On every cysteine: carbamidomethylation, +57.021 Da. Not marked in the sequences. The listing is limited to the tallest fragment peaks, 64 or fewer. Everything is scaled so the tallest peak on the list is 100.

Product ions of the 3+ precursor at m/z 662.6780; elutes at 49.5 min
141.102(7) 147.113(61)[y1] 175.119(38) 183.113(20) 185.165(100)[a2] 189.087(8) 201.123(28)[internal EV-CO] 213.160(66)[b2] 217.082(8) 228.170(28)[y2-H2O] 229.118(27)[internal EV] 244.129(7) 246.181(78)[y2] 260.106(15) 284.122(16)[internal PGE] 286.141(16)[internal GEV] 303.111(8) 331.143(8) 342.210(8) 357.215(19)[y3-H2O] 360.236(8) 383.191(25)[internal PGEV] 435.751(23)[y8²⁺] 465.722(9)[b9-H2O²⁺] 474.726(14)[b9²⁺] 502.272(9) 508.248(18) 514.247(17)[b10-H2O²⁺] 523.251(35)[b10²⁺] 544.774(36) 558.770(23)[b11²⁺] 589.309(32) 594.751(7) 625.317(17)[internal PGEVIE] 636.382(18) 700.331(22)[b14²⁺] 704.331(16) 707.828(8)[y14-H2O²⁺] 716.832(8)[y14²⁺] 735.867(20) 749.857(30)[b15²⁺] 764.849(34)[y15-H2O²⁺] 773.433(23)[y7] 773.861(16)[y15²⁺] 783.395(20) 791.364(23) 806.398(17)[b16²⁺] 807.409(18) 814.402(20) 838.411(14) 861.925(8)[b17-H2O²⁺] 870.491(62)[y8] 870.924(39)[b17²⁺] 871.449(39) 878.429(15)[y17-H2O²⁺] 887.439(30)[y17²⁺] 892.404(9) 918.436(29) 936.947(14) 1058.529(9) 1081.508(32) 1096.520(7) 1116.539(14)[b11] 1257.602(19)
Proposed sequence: VIVKNPDGSPAPGEVIEVK + a calcium ion in place of two protons (+37.947 Da) (site open), 90%
Protein's organism: Dreissena polymorpha | Neutral mass: 1985.012 Da

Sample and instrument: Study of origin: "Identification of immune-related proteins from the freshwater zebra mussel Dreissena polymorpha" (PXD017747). Taxonomy: Dreissena polymorpha. Proteins were digested with trypsin. The instrument in this experiment was Q Exactive HF.